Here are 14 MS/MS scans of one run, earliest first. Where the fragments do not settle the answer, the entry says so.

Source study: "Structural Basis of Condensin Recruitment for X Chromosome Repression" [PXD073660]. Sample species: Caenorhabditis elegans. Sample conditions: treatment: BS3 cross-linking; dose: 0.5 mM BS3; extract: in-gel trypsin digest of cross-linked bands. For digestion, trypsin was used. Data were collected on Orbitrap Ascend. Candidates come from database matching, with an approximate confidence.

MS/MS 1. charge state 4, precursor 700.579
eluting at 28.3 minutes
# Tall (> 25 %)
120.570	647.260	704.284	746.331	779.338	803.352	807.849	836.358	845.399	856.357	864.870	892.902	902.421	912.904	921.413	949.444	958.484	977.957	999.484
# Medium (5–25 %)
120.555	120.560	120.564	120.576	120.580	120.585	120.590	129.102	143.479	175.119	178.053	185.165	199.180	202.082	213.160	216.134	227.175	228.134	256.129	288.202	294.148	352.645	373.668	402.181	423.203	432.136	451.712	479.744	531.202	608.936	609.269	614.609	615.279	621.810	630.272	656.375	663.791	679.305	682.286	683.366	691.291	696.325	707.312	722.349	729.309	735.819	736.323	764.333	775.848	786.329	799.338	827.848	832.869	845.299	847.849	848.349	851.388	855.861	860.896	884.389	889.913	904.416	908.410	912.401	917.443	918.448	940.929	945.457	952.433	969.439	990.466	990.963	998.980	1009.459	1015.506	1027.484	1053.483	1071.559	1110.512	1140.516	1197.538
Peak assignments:
  864.870 y_15++
  845.399 b_8
  958.484 b_9
  746.331 b_7
  921.413 y_16++
  856.357 y_15-NH3++
  647.260 b_6
  807.849 y_14++
  977.957 y_17++
  912.904 y_16-NH3++
  764.333 y_13++
  707.312 y_12++
  202.082 internal SN
  1197.538 y_10
  199.180 internal IL-CO
  1009.459 y_8
  908.410 y_7
  423.203 b_8++
  851.388 y_6
  969.439 y_17-NH3++
  729.309 b_7-NH3
  228.134 internal LN
  373.668 b_7++
  479.744 b_9++
  129.102 y_1-H2O
  1027.484 y_18++
  185.165 internal VI-CO
  912.401 y_16-H2O++
  1110.512 y_9
  855.861 y_15-H2O++
  227.175 internal IL
  1071.559 b_10
  213.160 internal VI
  832.869 y_15-CH4SO++
  294.148 y_2
  614.609 y_16+++
  216.134 b_2
  696.325 p-NH3++++
  663.791 y_11++
  799.338 y_14-NH3++
  432.136 internal DSND
  775.848 y_14-CH4SO++
  722.349 y_5
  945.457 y_8-CH4SO
Leading candidate: SKDSNDVVILNSNSESTTGEENK[+57.0215]M[+15.9949]K
Confidence: 0.50
Alternatives: SKDSNDVVILNSNSESTTGEE[+57.0215]NKM[+15.9949]K (0.20); other (0.30)
Measured neutral mass: 2798.287 Da

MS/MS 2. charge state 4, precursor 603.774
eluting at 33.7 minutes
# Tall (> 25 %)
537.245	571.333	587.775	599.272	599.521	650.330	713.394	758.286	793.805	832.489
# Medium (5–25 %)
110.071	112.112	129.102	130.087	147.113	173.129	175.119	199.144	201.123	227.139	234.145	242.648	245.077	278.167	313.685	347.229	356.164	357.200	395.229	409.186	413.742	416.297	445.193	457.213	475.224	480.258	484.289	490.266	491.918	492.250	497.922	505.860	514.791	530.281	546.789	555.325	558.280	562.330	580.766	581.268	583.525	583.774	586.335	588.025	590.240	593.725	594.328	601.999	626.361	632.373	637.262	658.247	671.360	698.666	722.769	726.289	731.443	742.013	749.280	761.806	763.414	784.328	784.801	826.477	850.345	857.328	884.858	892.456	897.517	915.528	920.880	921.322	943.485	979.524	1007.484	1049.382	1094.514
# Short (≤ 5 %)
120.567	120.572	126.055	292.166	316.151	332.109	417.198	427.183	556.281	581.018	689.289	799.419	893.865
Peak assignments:
  793.805 b_13++
  713.394 y_7
  758.286 b_12++
  599.521 p-NH3++++
  599.272 p-H2O++++
  587.775 p-CH4SO++++
  588.025 p-CH4SO++++ M+1
  626.361 y_6
  555.325 y_5
  357.200 y_7++
  884.858 b_15-H2O++
  722.769 b_11++
  921.322 b_7
  850.345 b_14++
  110.071 imm(H)
  484.289 y_4
  173.129 internal LS-CO
  201.123 internal LS
  147.113 y_1
  749.280 b_12-H2O++
  784.801 b_13-H2O++
  826.477 y_8
  658.247 b_10++
  129.102 y_1-H2O
  505.860 b_12+++
  347.229 y_3
  497.922 y_14+++
  1049.382 b_8
  413.742 y_8++
  698.666 y_19+++
  278.167 y_5++
  242.648 y_4++
  857.328 b_7-CH4SO
  593.725 b_9++
  313.685 y_6++
  130.087 y_1-NH3
  897.517 y_9
  234.145 y_2
  893.865 b_15++
  689.289 b_18+++
Leading candidate: [+42.0106]-M[+15.9949]EESRDDQHEEAALSAAHLSK
Confidence: 0.80
Alternatives: other (0.20)
Measured neutral mass: 2411.067 Da

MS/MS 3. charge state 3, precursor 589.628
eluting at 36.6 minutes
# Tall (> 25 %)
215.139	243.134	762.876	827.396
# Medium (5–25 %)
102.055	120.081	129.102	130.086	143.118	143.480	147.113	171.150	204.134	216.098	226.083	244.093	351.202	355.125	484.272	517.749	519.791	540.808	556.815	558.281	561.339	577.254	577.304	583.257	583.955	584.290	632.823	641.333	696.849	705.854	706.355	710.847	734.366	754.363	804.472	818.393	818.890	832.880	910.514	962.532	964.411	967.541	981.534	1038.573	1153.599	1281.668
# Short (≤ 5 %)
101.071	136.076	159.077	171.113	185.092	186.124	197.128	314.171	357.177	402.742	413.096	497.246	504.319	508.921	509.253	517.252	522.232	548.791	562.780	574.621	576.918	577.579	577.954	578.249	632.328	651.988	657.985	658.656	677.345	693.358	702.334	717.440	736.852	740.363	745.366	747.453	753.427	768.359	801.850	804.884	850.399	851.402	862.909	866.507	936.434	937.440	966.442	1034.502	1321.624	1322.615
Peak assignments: none
Leading candidate: unidentified
Measured neutral mass: 1765.862 Da

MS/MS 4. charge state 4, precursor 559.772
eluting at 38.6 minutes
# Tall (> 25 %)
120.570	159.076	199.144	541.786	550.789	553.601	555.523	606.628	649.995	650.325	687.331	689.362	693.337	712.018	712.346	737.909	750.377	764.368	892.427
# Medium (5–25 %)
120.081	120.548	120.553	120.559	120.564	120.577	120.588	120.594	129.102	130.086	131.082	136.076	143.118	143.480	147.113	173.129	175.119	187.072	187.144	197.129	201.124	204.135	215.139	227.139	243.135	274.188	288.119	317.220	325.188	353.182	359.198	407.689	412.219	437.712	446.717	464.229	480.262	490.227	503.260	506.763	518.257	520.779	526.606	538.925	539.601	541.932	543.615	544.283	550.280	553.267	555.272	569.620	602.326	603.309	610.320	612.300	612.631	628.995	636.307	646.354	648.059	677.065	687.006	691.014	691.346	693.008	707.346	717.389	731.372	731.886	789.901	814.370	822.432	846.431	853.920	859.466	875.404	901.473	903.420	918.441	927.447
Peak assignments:
  712.346 y_18+++
  650.325 y_16+++
  693.337 y_17+++
  159.076 b_2
  555.523 p-NH3++++
  288.119 b_3
  175.119 y_1
  717.389 y_6
  274.188 y_2
  612.631 y_15+++
  131.082 a_2
  555.272 p-H2O++++
  846.431 y_7
  359.198 y_6++
  646.354 y_5
  918.441 y_15++
  853.920 y_14++
  480.262 y_8++
  569.620 y_14+++
  518.257 y_4
  526.606 y_13+++
  731.886 y_12++
  610.320 y_10++
Leading candidate: TGELEEN[+0.9840]KDIM[+15.9949]LEAKDEVR
Confidence: 0.95
Calculated mass: 2235.0577 Da | Bonds covered: 15 of 18 | Measured neutral mass: 2235.059 Da

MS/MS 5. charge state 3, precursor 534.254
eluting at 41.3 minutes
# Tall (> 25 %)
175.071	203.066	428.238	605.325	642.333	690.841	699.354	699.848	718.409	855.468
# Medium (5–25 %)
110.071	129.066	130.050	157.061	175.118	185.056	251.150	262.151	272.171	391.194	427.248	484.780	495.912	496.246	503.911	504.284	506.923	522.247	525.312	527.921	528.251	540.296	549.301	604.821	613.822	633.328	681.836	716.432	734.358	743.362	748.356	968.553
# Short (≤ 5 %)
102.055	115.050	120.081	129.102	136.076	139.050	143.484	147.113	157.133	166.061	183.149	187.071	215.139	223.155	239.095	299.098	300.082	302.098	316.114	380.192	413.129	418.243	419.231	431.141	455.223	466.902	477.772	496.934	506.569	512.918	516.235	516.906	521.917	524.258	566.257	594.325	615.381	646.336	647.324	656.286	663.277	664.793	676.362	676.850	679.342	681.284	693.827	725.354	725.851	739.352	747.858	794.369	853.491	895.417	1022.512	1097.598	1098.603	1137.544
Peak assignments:
  699.848 y_12++
  642.333 y_11++
  175.071 a_2
  605.325 y_5
  855.468 y_7
  718.409 y_6
  690.841 y_12-H2O++
  428.238 y_7++
  203.066 b_2
  262.151 y_2
  549.301 y_9++
  528.251 p-H2O+++
  613.822 y_10++
  484.780 y_8++
  743.362 y_13++
  540.296 y_9-H2O++
  110.071 imm(H)
  391.194 y_3
  185.056 b_2-H2O
  968.553 y_8
  734.358 y_13-H2O++
  251.150 internal IH
  175.118 y_1
  496.246 y_13+++ M+1
  604.821 y_10-H2O++
  495.912 y_13+++
  633.328 y_11-H2O++
  431.141 internal N[+0.9840]GEE
  187.071 internal GE
  102.055 imm(E)
  466.902 y_12+++
  215.139 internal LT
  300.082 b_3-H2O
  302.098 internal N[+0.9840]GE
  316.114 internal GEE
  419.231 y_7-H2O++
  1098.603 y_9 M+1
  380.192 internal EIH
  223.155 internal IH-CO
  1097.598 y_9
Leading candidate: DSN[+0.9840]GEEIHLTLESR
Confidence: 0.99
Calculated mass: 1599.7376 Da | Bonds covered: 12 of 13 | Measured neutral mass: 1599.740 Da

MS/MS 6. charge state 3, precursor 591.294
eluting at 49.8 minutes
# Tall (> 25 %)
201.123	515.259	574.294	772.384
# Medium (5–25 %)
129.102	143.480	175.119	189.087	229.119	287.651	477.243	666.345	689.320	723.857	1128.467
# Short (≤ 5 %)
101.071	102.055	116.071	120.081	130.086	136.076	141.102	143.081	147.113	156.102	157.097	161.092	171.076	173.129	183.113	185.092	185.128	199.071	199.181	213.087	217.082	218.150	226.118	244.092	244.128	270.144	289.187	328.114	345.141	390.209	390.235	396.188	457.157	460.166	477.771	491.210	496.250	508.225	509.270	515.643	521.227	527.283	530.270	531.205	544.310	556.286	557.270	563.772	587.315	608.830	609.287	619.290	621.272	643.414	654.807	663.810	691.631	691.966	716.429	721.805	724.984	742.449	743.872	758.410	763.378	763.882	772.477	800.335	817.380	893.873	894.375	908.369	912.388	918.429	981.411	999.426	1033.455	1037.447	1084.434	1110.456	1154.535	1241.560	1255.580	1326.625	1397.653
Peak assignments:
  772.384 y_13++
  515.259 y_13+++
  201.123 a_2
  723.857 y_12++
  666.345 y_11++
  229.119 b_2
  129.102 y_1-H2O
  147.113 y_1
  218.150 y_2
  608.830 y_10++
  328.114 internal PDD
  130.086 y_1-NH3
  102.055 imm(E)
  289.187 y_3
  763.882 y_13-H2O++ M+1
  390.235 y_4
  226.118 internal TAA-H2O
  763.378 y_13-H2O++
  544.310 y_9++
  244.128 internal TAA
  457.157 internal PDDE
Leading candidate: DIPDDEIE[+57.0215]REITAAK
Confidence: 0.35
Alternatives: DIPDDEIERE[+57.0215]ITAAK (0.35); other (0.30)
Measured neutral mass: 1770.860 Da

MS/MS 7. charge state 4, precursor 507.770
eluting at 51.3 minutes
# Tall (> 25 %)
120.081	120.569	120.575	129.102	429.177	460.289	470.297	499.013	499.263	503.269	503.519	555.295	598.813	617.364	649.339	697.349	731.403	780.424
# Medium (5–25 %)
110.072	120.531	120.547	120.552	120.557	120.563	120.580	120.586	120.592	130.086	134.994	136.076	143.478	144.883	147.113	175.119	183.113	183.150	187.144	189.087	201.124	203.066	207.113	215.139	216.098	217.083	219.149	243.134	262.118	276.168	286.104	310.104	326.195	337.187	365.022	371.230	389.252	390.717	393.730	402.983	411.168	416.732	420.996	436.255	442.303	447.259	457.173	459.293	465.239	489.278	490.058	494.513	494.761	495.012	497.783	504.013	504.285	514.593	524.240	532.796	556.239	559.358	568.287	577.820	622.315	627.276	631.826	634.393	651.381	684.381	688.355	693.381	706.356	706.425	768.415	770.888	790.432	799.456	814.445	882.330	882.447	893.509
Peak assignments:
  503.519 p-NH3++++
  120.081 imm(F)
  470.297 b_4
  598.813 y_10++
  503.269 p-H2O++++
  555.295 y_9++
  129.102 y_1-H2O
  649.339 y_11++
  731.403 b_6
  697.349 y_12-H2O++
  617.364 b_5
  780.424 y_6
  497.783 y_8++
  147.113 y_1
  326.195 y_5++
  651.381 y_5
  447.259 y_7++
  706.356 y_12++
  215.139 internal TL
  893.509 y_7
  436.255 y_3
  187.144 internal TL-CO
  217.083 internal DT
  770.888 y_13-H2O++
  814.445 b_7-H2O
  442.303 a_4
  243.134 internal LE
  203.066 internal SD
  371.230 b_3
  130.086 y_1-NH3
  390.717 y_6++
  568.287 b_10++
  337.187 y_2
  216.098 internal NT
  189.087 internal TS
  262.118 internal FN
  416.732 b_7++
Leading candidate: KLEVFNTSDTLESKVW[+3.9949]K
Confidence: 0.90
Calculated mass: 2027.0575 Da | Bonds covered: 13 of 16 | Measured neutral mass: 2027.051 Da

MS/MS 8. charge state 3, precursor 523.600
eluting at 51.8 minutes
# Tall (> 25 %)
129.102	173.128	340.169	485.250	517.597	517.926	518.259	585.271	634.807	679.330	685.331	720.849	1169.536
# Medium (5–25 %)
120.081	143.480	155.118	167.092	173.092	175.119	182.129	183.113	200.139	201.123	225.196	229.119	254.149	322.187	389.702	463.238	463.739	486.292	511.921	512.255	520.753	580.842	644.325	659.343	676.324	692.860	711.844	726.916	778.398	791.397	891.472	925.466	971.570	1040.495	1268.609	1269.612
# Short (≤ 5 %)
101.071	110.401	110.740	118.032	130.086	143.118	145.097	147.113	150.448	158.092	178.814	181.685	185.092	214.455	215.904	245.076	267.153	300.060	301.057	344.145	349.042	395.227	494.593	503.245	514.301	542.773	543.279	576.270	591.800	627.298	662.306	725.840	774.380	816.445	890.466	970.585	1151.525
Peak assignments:
  518.259 p-NH3+++ M+1
  720.849 y_11++
  517.926 p-NH3+++
  685.331 y_10++
  679.330 y_4
  634.807 y_9++
  1169.536 y_8
  485.250 y_3
  585.271 y_8++
  340.169 y_4++
  517.597 p-H2O+++
  173.128 internal TV-CO
  778.398 y_5
  1040.495 y_7
  463.739 y_6++ M+1
  463.238 y_6++
  201.123 internal TV
  200.139 b_2
  711.844 y_11-H2O++
  175.119 y_1
  925.466 y_6
  120.081 imm(F)
  183.113 b_2-NH3
  791.397 b_7
  322.187 y_2
  676.324 y_10-H2O++
  520.753 y_7++
  644.325 b_6
  1269.612 y_9 M+1
  389.702 y_5++
  173.092 internal AT
  1268.609 y_9
  182.129 b_2-H2O
  229.119 internal VE
  891.472 b_8 M+1
  890.466 b_8
  543.279 b_9++ M+1
  542.773 b_9++
  145.097 internal AT-CO
  1151.525 y_8-H2O
  245.076 internal ED
  344.145 internal VED
  576.270 y_8-H2O++
  662.306 y_4-NH3
  627.298 b_6-NH3
  158.092 y_1-NH3
Leading candidate: KATVEDFVH[+57.0215]YFR
Confidence: 0.90
Calculated mass: 1567.7783 Da | Bonds covered: 11 of 11 | Measured neutral mass: 1567.778 Da

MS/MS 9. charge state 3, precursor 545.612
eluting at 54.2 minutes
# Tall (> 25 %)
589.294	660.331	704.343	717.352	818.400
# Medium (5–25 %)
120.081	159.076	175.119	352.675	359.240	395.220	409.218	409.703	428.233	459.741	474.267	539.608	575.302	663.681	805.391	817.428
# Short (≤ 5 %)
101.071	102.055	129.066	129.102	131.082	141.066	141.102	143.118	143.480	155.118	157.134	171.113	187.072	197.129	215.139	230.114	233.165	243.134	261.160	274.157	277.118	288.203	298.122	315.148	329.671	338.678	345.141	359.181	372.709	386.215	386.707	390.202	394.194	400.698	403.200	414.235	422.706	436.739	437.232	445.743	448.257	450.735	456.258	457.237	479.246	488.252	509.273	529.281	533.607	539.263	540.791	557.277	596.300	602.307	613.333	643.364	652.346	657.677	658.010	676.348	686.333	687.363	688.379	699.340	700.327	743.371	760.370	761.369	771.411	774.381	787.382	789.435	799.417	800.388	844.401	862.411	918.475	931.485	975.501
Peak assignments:
  717.352 y_7
  818.400 y_8
  704.343 b_5
  589.294 y_5
  660.331 y_6
  817.428 b_6
  474.267 y_4
  409.703 y_8++
  359.240 y_3
  120.081 imm(F)
  539.608 p-H2O+++
  459.741 b_7++
  159.076 internal TG
  175.119 y_1
  409.218 b_6++
  352.675 b_5++
  428.233 b_3
  575.302 b_4
  488.252 b_8++
  479.246 b_8-H2O++
  676.348 a_5
  215.139 internal IT
  931.485 y_9
  918.475 b_7
  450.735 b_7-H2O++
  129.066 internal GA
  789.435 a_6
  456.258 y_4-H2O
  288.203 y_2
  315.148 b_2
  102.055 imm(E)
  390.202 internal LFE
  101.071 internal GA-CO
  403.200 y_11+++
  197.129 internal IT-H2O
  799.417 b_6-H2O
  686.333 b_5-H2O
  243.134 internal EI
  131.082 internal TG-CO
  298.122 b_2-NH3
  230.114 internal TGA
  277.118 internal FE
  187.072 internal AD
  699.340 y_7-H2O
  975.501 b_8
  261.160 internal LF
  345.141 internal TGAD
  233.165 internal LF-CO
  700.327 y_7-NH3
  359.181 y_7++
  457.237 y_4-NH3
  141.066 internal TG-H2O
Leading candidate: [+26.0157]-C[+57.0215]KLFEITGADDAIR
Confidence: 0.90
Calculated mass: 1633.8134 Da | Bonds covered: 12 of 13 | Measured neutral mass: 1633.814 Da

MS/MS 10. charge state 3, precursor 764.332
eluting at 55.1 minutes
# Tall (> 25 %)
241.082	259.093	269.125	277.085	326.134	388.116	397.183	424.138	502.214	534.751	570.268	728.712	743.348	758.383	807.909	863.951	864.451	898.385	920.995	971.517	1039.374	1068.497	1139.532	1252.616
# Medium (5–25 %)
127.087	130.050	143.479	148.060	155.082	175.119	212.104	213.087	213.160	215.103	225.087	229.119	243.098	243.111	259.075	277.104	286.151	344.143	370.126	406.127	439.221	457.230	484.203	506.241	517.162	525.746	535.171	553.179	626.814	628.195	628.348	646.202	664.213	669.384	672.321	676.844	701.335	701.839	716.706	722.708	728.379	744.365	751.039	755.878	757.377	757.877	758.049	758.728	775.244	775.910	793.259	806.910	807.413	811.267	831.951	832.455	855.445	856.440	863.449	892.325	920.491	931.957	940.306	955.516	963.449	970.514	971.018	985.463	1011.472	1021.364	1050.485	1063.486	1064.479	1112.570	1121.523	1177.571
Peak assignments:
  397.183 b_5
  1139.532 b_13
  259.093 y_2-H2O
  898.385 b_10
  1068.497 b_12
  1039.374 y_8
  424.138 y_3
  502.214 internal PTTSD
  269.125 b_4
  1252.616 b_14
  148.060 y_1
  940.306 y_7
  406.127 y_3-H2O
  155.082 b_2
  535.171 y_4-H2O
  811.267 y_6
  664.213 y_5-H2O
  1011.472 b_11
  1121.523 b_13-H2O
  277.104 y_2
  1021.364 y_8-H2O
  212.104 b_3
  130.050 y_1-H2O
  127.087 a_2
  1050.485 b_12-H2O
  553.179 y_4
  793.259 y_6-H2O
  243.111 internal GGQ
Leading candidate: [+26.0157]-GAGGQPTTSDLGAIVEEEEM[+15.9949]EE
Confidence: 0.75
Alternatives: other (0.25)
Measured neutral mass: 2289.974 Da

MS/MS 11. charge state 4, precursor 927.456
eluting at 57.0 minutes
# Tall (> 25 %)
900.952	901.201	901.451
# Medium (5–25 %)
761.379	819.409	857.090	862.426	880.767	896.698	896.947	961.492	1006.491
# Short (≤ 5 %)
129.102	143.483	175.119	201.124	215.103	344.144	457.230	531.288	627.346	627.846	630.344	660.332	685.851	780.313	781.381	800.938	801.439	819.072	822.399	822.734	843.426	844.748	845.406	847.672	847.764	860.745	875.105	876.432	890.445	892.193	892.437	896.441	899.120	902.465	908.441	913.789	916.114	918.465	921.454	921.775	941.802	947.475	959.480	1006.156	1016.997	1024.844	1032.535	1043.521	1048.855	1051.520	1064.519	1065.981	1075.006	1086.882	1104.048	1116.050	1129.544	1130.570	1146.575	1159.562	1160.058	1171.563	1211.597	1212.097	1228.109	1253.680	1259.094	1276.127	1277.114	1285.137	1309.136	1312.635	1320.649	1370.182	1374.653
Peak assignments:
  862.426 y_7
  961.492 y_8
  761.379 y_6
  660.332 y_5
  344.144 b_3
  531.288 y_4
  1146.575 y_10
  1032.535 y_9
  175.119 y_1
  1160.058 b_20++
  892.437 b_23+++
  1116.050 y_19++
  215.103 b_2
  457.230 b_4
  845.406 y_7-NH3
  908.441 b_16-NH3++
  685.851 y_12-H2O++
  1051.520 y_18++
  916.114 b_24+++
  1129.544 y_10-NH3
  860.745 y_22+++
Leading candidate: VDELK[+42.0106]GTLQTM[+15.9949]MAENIRDNTELNAVTTELQDR
Confidence: 0.20
Alternatives: VDELK[+42.0106]GTLQTMM[+15.9949]AENIRDNTELNAVTTELQDR (0.20); other (0.60)
Measured neutral mass: 3705.795 Da

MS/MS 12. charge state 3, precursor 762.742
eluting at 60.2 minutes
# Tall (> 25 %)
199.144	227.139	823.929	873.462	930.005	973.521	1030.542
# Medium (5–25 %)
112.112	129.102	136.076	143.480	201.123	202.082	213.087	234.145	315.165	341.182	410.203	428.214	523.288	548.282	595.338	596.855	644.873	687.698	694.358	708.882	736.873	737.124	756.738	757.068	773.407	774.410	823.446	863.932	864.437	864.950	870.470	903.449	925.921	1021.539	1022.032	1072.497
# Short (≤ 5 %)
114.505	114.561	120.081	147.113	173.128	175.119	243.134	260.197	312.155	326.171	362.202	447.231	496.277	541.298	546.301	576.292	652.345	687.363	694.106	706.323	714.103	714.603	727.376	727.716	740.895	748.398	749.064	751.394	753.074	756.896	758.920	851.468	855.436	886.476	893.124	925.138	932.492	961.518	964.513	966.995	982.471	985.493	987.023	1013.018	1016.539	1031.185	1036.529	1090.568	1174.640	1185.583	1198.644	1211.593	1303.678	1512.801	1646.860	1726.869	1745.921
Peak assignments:
  1030.542 y_17++
  873.462 y_14++
  199.144 a_2
  823.929 y_13++
  973.521 y_16++
  227.139 b_2
  930.005 y_15++
  1022.032 y_17-NH3++
  410.203 b_4-H2O
  341.182 b_3
  757.068 p-NH3+++
  428.214 b_4
  864.950 y_14-NH3++
  548.282 y_4
  523.288 b_5-H2O
  756.738 p-H2O+++
  1021.539 y_17-H2O++
  129.102 y_1-H2O
  773.407 y_12++
  234.145 y_2
  315.165 internal LNS
  202.082 internal NS
  708.882 y_11++
  687.698 y_17+++ M+1
  201.123 internal SI
  541.298 b_5
  173.128 internal SI-CO
  1303.678 y_10
  1646.860 y_13
  147.113 y_1
  932.492 y_7
  964.513 y_16-H2O++
  652.345 y_10++
  687.363 y_17+++
  362.202 y_3
  243.134 internal EL
  1174.640 y_9
  1745.921 y_14
Leading candidate: [+26.0157]-SLNSIVTELENKRIDWQSK
Confidence: 0.80
Alternatives: other (0.20)
Measured neutral mass: 2285.204 Da

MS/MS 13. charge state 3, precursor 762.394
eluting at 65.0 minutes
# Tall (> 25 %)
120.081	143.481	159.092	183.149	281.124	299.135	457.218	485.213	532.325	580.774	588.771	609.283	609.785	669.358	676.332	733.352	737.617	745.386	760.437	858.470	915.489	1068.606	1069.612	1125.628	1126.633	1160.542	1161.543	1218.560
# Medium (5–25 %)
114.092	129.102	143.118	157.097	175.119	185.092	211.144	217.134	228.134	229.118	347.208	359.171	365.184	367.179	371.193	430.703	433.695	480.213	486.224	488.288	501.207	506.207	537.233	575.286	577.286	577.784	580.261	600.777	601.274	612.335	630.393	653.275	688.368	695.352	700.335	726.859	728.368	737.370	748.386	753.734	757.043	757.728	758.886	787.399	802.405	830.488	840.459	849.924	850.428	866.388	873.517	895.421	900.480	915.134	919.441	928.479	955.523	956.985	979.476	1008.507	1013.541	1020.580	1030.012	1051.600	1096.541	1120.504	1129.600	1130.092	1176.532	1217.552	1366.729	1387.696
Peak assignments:
  733.352 y_6
  609.785 y_10++ M+1
  159.092 imm(W)
  858.470 b_8
  1069.612 b_10 M+1
  1068.606 b_10
  609.283 y_10++
  669.358 y_6-CH4SO
  299.135 internal PSN
  745.386 b_7
  120.081 imm(F)
  485.213 internal PSNW
  281.124 internal PSN-H2O
  371.193 internal LQE
  955.523 b_9
  143.118 a_2
  537.233 y_4
  919.441 y_7
  1366.729 b_13
  367.179 y_6++
  365.184 y_3
  577.784 y_10-CH4SO++ M+1
  228.134 b_3
  488.288 b_5
  577.286 y_10-CH4SO++
  840.459 b_8-H2O
  695.352 internal PIPSNW
  129.102 y_1-H2O
  1120.504 y_9
  1217.552 y_10
Leading candidate: GLGFLQEIPIPSNWPVD[+57.0215]AM[+15.9949]K
Confidence: 0.75
Alternatives: other (0.25)
Measured neutral mass: 2284.160 Da

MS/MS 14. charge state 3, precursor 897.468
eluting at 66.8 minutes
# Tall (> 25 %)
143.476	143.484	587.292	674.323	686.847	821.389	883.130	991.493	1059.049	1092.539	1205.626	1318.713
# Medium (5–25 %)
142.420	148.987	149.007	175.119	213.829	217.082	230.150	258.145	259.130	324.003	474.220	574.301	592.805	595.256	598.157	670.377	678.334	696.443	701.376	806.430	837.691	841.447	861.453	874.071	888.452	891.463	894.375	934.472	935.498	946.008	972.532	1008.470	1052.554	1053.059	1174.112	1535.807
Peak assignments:
  686.847 b_11++
  587.292 y_6
  1318.713 y_13
  991.493 y_10
  1092.539 y_11
  821.389 y_8
  674.323 y_7
  1205.626 y_12
  1059.049 y_20++
  891.463 p-H2O+++
  1053.059 b_18++ M+1
  574.301 b_4
  175.119 y_1
  934.472 y_9
  1052.554 b_18++
  935.498 b_16++
  678.334 b_11-NH3++
  946.008 y_18++
  841.447 b_14-H2O++
  217.082 internal TD
Leading candidate: [+26.0157]-YRVEPERSITDILTGLFSPGSGNR
Confidence: 0.35
Alternatives: other (0.65)
Measured neutral mass: 2689.382 Da